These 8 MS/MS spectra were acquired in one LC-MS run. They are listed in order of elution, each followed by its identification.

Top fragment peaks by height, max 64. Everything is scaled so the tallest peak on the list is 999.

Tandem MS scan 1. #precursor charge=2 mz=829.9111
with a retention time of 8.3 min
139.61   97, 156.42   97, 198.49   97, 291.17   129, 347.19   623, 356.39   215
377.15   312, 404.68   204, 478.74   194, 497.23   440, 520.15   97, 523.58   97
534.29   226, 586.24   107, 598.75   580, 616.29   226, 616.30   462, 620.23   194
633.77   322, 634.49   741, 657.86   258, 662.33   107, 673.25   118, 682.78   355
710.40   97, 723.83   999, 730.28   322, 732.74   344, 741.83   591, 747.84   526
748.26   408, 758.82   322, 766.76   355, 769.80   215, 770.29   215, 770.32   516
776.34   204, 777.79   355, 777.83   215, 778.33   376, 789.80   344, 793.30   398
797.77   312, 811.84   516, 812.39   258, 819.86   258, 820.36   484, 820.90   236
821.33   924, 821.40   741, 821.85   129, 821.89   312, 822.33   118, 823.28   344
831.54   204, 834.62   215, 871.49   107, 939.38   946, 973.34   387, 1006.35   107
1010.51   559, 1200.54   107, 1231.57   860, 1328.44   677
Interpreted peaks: y3 +SGK at 291.17, y5 +KD at 534.29, y7 +YD at 812.39, y11 at 1231.57, y11 2+ at 616.29, y13 2+ +TN at 723.83, b7 at 710.40, b9 +HY at 1010.51, b14-H2O 2+ at 747.84, p-H2O 2+ at 820.90, p-NH3 2+ at 821.40
Putative peptide: VITNPQGHYDKDSGK
Confidence: 99%
Competing matches: none found
Elemental formula: C71H111N21O25 | Residues whose order the peaks leave open: V1-I2, T3-N4, P5-G7, K11-D12, S13-K15

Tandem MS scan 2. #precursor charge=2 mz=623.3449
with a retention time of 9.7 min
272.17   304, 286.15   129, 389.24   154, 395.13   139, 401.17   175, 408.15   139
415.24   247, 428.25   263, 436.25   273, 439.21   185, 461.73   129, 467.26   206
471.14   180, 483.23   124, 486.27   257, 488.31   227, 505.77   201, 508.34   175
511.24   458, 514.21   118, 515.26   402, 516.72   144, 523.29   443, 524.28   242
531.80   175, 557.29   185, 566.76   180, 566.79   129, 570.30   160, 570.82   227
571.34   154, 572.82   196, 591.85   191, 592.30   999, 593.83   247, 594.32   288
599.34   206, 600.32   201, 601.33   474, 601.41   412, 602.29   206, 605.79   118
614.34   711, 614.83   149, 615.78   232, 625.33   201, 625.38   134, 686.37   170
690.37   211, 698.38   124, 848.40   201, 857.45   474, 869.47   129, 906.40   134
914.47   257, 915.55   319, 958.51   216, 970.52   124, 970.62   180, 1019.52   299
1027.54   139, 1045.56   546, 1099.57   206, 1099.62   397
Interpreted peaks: y3 +IEK at 389.24, y4 +V at 488.31, y10 at 1045.56, y10 2+ at 523.29, y11 2+ +V at 572.82, b9 at 857.45, b10 +I at 970.52, b11 +E at 1099.57, y5-H2O at 599.34, y5-NH3 at 600.32, y10-H2O at 1027.54, p-H2O 2+ at 614.34, p-NH3 2+ at 614.83
Putative peptide: TVASGGREVIEK
Confidence: 98%
Competing matches: none found
Elemental formula: C52H92N16O19 | Residues whose order the peaks leave open: A3-E8

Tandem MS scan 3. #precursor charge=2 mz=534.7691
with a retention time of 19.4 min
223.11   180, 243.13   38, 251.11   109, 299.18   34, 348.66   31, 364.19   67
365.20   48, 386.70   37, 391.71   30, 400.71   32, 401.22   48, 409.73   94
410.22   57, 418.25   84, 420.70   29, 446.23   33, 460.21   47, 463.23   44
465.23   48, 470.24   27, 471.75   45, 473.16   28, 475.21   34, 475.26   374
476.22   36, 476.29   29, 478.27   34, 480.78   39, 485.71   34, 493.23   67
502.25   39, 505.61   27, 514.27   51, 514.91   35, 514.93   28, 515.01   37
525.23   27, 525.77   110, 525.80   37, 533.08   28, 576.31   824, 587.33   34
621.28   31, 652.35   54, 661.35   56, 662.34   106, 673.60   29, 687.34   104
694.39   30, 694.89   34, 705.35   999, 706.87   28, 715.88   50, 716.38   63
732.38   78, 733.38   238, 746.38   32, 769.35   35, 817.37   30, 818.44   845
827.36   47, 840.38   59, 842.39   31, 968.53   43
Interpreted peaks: y5 at 475.26, y6 +T at 576.31, y7 +E at 705.35, y8 +L at 818.44, y8 2+ at 409.73, b2 +SY at 251.11, b3 +L at 364.19, b4 +E at 493.23, y4-NH3 at 401.22, y7-H2O at 687.34, y8-H2O 2+ at 400.71, b4-H2O at 475.21, a2 at 223.11, p-H2O 2+ at 525.77, LE internal at 243.13
Putative peptide: SYLETGGVSR
Confidence: 90%
Competing matches: none found
Elemental formula: C45H73N13O17 | Residues whose order the peaks leave open: S1-Y2, G6-R10

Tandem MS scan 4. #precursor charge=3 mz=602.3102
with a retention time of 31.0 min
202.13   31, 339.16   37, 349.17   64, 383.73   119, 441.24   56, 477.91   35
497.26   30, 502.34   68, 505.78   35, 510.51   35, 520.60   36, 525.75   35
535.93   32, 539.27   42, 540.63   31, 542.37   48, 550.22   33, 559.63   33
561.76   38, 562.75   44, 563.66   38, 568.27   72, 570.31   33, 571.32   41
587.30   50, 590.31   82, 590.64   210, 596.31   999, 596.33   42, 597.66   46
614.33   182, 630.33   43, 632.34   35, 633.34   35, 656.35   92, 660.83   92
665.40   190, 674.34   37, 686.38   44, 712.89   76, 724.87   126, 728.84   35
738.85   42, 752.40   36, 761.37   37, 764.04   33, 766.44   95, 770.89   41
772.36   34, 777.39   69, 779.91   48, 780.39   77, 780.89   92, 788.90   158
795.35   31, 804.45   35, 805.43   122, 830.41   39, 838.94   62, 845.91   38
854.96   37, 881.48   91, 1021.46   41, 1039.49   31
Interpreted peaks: y4 at 502.34, y5 +Y at 665.40, y6 +T at 766.44, y6 2+ at 383.73, y7 +D at 881.48, y7 2+ at 441.24, y9 2+ +YE at 587.30, y10 2+ +F at 660.83, y11 2+ +K at 724.87, y12 2+ +Q at 788.90, b5 at 632.34, b8 +YED at 1039.49, y12-H2O 2+ at 779.91, y12-NH3 2+ at 780.39, b3-H2O at 339.16, b5-H2O at 614.33, b6-H2O at 777.39, b8-H2O at 1021.46, b9-H2O 2+ at 561.76, p-H2O 3+ at 596.31, y12-NH3 2+ isotope at 780.89
Putative peptide: EVQKFYEDTYNKLK
Confidence: 99%
Competing matches: none found
Elemental formula: C83H125N19O26 | Residues whose order the peaks leave open: E1-V2, Y6-E7, N11-K14

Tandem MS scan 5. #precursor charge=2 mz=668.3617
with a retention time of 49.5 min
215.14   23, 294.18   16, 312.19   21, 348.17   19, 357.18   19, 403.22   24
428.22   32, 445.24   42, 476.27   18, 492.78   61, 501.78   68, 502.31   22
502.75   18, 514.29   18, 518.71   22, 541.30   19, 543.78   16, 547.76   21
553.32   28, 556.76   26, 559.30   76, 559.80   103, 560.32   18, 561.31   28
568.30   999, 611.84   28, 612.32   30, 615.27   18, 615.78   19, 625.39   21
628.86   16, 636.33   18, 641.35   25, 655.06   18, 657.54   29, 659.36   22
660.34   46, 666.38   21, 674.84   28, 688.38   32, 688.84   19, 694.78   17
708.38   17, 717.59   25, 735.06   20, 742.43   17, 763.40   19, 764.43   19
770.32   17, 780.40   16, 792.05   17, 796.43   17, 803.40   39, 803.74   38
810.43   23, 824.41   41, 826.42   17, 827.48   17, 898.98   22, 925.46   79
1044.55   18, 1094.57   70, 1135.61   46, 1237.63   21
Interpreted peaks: y2 +FK at 294.18, y6 at 666.38, y10 at 1094.57, b3 +IQD at 357.18, b4 +A at 428.22, b5 +L at 541.30, p-H2O 2+ at 659.36
Putative peptide: IQDALEITGTFK
Confidence: 90%
Competing matches: none found
Elemental formula: C60H98N14O20 | Residues whose order the peaks leave open: I1-Q2, I7-T10, F11-K12

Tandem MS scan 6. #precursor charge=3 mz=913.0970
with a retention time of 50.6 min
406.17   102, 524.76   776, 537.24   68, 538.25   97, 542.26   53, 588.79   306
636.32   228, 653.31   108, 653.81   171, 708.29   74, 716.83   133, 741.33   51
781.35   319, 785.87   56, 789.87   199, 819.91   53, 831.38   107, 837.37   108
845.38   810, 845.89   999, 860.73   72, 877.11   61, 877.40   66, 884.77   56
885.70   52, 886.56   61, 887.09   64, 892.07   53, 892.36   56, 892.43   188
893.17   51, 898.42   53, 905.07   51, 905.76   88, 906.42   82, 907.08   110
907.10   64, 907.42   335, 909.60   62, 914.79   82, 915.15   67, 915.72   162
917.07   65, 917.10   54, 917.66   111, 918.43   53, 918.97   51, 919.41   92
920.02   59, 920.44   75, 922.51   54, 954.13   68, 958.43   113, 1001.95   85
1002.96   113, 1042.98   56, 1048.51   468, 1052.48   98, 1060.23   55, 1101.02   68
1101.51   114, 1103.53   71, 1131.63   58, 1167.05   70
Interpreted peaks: y4 at 537.24, y5 +V at 636.32, y9 at 1048.51, y9 2+ at 524.76, y10 2+ +Q at 588.79, y11 2+ +E at 653.31, b4 at 406.17, b12 2+ at 716.83, b13 2+ +E at 781.35, b14 2+ +Q at 845.38, b16 2+ +PE at 958.43, b17 2+ +S at 1001.95, b19 2+ +VV at 1101.02, p-H2O 3+ at 907.08, p-NH3 3+ at 907.42, y11 2+ isotope at 653.81, b14 2+ isotope at 845.89
Putative peptide: GNFSSFM[Oxidation]QKEIFEQPESVVNTM[Oxidation]R
Confidence: 90%
Competing matches: none found
Elemental formula: C118H181N31O40S2 | Residues whose order the peaks leave open: G1-S4, S5-F12, P15-E16, N20-R23

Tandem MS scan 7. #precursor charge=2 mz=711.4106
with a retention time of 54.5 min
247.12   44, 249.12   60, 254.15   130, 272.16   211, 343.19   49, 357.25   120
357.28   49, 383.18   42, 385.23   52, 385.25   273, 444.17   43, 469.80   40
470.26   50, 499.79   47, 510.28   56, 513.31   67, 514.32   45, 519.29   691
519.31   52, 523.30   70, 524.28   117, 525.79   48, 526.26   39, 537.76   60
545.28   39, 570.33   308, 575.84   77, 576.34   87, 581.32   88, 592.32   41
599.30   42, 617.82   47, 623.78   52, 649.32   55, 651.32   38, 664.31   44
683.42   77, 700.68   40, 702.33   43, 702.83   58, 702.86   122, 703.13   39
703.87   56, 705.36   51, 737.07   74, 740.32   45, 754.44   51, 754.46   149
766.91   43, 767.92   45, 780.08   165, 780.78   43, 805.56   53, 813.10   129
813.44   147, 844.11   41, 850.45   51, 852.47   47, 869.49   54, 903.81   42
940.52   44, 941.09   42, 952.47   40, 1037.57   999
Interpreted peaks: y4 at 513.31, y5 +G at 570.33, y6 +L at 683.42, y7 +A at 754.46, y8 +D at 869.49, y9 +A at 940.52, y10 +P at 1037.57, y10 2+ at 519.29, y11 2+ +L at 575.84, b3 +LSA at 272.16, b4 +L at 385.25, b9 at 852.47, y10-H2O 2+ at 510.28, b3-H2O at 254.15, a4 at 357.25, y11 2+ isotope at 576.34
Putative peptide: LSALPADALGPLQR
Confidence: 99%
Competing matches: none found
Elemental formula: C63H108N18O19 | Residues whose order the peaks leave open: L1-A3, P11-R14

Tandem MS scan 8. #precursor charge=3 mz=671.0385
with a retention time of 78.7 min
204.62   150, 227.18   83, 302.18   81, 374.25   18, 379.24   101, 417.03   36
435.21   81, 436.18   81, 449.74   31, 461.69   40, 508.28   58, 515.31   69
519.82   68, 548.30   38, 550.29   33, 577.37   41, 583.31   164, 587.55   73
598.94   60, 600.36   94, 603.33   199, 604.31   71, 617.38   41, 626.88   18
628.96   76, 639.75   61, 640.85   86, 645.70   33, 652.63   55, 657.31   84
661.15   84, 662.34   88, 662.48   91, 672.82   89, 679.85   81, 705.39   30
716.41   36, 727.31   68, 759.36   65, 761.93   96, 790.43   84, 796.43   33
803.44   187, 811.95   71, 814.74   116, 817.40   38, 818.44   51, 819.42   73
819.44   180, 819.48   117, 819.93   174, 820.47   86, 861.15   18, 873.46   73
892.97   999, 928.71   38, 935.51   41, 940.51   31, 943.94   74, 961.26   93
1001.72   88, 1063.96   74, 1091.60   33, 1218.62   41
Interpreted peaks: y5 at 603.33, y6 +I at 716.41, y7 +S at 803.44, y9 2+ +LI at 515.31, y14 2+ at 761.93, y15 2+ +D at 819.44, y16 2+ +F at 892.97, b2 +LL at 227.18, b3 +F at 374.25, b8 2+ at 435.21, b10 2+ +IL at 548.30, y17-H2O 2+ at 940.51
Putative peptide: LLFDGDAHILISIPSPFR
Confidence: 99%
Competing matches: none found
Elemental formula: C95H147N23O25 | Residues whose order the peaks leave open: G5-H8, P14-R18

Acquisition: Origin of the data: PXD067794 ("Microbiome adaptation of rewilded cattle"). The sample was obtained from Bos taurus. Sample conditions: material: feces; setting: rewilded free-ranging herd, forest and coastal foraging; extract: microbial cell protein, in-gel tryptic digest. Digestion enzyme: trypsin. Data were collected on timsTOF Pro.